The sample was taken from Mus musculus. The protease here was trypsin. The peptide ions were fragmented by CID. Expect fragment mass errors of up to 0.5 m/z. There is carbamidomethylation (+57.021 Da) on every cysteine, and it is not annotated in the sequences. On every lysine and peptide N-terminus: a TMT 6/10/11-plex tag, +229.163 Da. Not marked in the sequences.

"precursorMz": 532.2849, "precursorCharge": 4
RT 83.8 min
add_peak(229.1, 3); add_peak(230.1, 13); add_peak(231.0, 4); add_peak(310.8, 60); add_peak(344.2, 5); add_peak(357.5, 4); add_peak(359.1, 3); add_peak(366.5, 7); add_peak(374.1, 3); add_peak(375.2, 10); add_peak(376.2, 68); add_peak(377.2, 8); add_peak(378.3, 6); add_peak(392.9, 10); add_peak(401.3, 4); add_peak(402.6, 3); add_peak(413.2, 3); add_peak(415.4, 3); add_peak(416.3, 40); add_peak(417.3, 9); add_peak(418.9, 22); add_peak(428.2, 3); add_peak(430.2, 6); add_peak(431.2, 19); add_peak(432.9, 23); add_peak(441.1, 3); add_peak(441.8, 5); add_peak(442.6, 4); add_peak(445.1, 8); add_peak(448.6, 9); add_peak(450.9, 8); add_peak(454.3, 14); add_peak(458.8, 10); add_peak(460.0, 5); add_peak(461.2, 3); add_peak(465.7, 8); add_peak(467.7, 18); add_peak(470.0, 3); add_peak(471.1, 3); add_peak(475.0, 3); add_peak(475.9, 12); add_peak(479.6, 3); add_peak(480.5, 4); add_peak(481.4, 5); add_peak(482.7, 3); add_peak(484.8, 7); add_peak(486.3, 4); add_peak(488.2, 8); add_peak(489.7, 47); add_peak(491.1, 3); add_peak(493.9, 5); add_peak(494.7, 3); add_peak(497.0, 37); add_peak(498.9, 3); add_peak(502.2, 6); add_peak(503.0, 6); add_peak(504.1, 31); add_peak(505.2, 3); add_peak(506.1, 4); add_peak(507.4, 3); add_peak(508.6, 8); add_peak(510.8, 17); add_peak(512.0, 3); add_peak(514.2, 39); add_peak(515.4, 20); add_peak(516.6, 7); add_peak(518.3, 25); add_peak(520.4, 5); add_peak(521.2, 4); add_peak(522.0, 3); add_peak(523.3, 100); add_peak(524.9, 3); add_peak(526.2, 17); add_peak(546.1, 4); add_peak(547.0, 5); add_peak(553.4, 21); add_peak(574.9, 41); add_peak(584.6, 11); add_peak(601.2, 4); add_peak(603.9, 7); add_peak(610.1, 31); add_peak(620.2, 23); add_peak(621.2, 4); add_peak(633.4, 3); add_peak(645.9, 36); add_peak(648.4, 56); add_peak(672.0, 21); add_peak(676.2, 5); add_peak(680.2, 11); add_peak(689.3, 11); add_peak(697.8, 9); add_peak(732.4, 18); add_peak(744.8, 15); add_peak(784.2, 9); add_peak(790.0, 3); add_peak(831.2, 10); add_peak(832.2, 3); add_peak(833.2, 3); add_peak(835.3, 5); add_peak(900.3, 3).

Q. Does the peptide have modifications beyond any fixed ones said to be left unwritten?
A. No reportable modification.

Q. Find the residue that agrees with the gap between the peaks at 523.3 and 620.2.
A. Measured gap 96.9 versus residue mass 97.1: a match to proline (P).

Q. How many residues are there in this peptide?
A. Residue count: 16.

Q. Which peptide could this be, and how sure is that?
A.
1. DSDGQVFGALASEPFK | 99%

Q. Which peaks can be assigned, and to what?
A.
310.8	y3²⁺
375.2	y4²⁺
376.2	y1
377.2	y1 M+1
416.3	b6²⁺
418.9	y5²⁺
454.3	y6²⁺
510.8	y7²⁺
518.3	b8²⁺
523.3	y2
574.9	y9²⁺
610.1	b10²⁺
620.2	y3
621.2	y3 M+1
645.9	b11²⁺
648.4	y10²⁺
697.8	y11²⁺
732.4	b5 or y4-NH3
744.8	b13-H2O²⁺
831.2	b6
832.2	b6 M+1

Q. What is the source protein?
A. Oxidation resistance protein 1 (Oxr1, Q4KMM3), residues 761 to 776.